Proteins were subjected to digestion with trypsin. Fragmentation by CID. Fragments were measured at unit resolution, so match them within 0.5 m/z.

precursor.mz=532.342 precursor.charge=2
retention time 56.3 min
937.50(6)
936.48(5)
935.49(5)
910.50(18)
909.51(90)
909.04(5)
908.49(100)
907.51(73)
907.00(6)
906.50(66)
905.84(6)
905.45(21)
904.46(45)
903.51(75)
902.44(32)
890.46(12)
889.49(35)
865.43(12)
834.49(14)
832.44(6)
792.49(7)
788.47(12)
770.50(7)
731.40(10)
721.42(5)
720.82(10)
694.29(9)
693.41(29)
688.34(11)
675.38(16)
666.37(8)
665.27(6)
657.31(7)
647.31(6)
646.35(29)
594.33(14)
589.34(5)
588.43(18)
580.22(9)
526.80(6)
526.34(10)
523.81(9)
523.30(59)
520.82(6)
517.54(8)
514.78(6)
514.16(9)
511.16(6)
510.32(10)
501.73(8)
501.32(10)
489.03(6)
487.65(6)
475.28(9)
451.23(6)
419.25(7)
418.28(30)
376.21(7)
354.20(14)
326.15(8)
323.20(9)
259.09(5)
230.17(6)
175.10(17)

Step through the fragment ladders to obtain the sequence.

At charge 2+, a precursor m/z of 532.342 gives a neutral mass of 1062.669 Da.

b series, N-terminal end first, starting from the mass of a proton (1.007):
b1 418.28: +417.27 = L/I with the terminal +304.21
b2 475.28: +57.00 = G
b3 588.43: +113.15 = L/I
b4 675.38: +86.95 = S
b5 788.47: +113.09 = L/I
b6 889.49: +101.02 = T
From the final b ion to the full peptide (MH+, water subtracted): 156.18 = R

Answer: the peptide is [TMTpro]-LGISLTR, with calculated mass 1062.672 Da. The mass differences alone cannot distinguish L from I.

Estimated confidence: probable, 90%
Next best: [TMTpro]-IGISLTR, outside chance, 10%
Explained peaks, taking the likeliest candidate: y(1)+ = 175.10, y(2)-NH3+ = 259.09, b(1)+ = 418.28, b(1)+ isotope = 419.25, b(2)+ = 475.28, precursor-H2O++ = 523.30, b(3)+ = 588.43, y(6)+ = 646.35, y(6)+ isotope = 647.31, b(4)-H2O+ = 657.31, b(4)+ = 675.38, b(5)-H2O+ = 770.50, b(5)+ = 788.47, b(6)+ = 889.49, b(6)+ isotope = 890.46